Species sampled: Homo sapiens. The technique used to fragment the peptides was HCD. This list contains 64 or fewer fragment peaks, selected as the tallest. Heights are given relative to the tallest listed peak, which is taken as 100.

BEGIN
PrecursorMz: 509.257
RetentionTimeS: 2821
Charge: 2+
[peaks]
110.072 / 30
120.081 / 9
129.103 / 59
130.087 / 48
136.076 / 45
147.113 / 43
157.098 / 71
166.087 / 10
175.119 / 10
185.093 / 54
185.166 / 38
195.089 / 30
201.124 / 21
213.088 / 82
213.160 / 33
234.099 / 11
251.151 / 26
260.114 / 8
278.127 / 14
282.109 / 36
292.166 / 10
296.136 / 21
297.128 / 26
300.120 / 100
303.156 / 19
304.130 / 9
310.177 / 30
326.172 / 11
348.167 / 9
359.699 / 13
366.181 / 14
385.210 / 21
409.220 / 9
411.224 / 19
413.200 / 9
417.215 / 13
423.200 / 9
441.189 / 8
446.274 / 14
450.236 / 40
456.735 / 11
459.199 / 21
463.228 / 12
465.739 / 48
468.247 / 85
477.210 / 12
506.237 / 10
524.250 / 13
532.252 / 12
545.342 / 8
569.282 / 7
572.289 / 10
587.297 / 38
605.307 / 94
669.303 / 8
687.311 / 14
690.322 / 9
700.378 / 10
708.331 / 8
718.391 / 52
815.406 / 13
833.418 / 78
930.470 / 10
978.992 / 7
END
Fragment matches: y1 +K = 147.113, y2 +Y = 310.177, y3 +T = 411.224, y4 +G = 468.247, y5 +H = 605.307, y5²⁺ = 303.156, y6 +I = 718.391, y6²⁺ = 359.699, y7 +D = 833.418, y7²⁺ = 417.215, y8 +P = 930.470, y8²⁺ = 465.739, b2 +SP = 185.093, b3 +D = 300.120, b4 +I = 413.200, b7 +HGT = 708.331, y1-H2O = 129.103, y1-NH3 = 130.087, y2-H2O = 292.166, y4-H2O = 450.236, y5-H2O = 587.297, y6-H2O = 700.378, y7-H2O = 815.406, y8-H2O²⁺ = 456.735, b3-H2O = 282.109, b5-H2O = 532.252, b7-H2O = 690.322, a2 = 157.098, a4 = 385.210, internal HG = 195.089, internal PD = 213.088, internal IH = 251.151, internal HGT-H2O = 278.127, internal HGT = 296.136, internal PDI = 326.172, internal DIH = 366.181, internal IHGT = 409.220, internal DIHG = 423.200, internal HGTY = 459.199, internal PDIH = 463.228, imm. H = 110.072, imm. Y = 136.076
Sequence: SPDIHGTYK (prob. 99%)
Formula: C45H68N12O15; Matched intensity: 82%; Cleavages seen: 8 of 8; Protein: Pigment epithelium-derived factor (SERPINF1, P36955); Location: 115-123; Measured neutral mass: 1016.499 Da; Residues whose order the peaks leave open: none